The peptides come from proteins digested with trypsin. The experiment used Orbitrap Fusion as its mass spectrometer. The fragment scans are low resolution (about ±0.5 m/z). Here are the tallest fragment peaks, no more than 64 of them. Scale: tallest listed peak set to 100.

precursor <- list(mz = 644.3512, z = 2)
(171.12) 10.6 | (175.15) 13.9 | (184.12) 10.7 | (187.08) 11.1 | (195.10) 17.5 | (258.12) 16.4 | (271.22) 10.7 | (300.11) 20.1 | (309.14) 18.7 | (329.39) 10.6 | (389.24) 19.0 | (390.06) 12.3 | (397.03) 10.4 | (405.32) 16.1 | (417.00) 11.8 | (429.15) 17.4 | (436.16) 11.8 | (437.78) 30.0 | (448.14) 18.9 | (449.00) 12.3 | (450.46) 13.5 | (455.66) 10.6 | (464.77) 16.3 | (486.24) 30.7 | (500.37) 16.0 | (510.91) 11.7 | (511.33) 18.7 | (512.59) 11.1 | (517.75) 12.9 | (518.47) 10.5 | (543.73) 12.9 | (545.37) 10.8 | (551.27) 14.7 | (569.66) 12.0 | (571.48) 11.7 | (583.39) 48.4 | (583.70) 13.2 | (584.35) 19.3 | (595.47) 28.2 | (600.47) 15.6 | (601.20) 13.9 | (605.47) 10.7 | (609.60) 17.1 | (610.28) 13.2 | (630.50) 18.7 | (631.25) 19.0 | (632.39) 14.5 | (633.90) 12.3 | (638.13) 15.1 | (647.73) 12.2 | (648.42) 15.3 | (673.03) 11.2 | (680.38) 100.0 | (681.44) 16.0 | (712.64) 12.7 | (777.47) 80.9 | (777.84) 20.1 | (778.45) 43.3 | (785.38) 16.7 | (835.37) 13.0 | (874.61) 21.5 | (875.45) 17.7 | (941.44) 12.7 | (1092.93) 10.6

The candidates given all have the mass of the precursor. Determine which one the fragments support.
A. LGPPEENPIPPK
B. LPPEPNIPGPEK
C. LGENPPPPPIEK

C
Matched b and y ions stand at 3 for A, 1 for B and 10 for C.

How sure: firm, 99%
Assigned peaks: 389.24 y3; 486.24 y4; 583.39 y5; 680.38 y6; 777.47 y7; 874.61 y8; 437.78 y8²⁺; 171.12 b2; 300.11 b3; 511.33 b5; 258.12 y2-H2O; 785.38 b8-NH3; 681.44 y6 M+1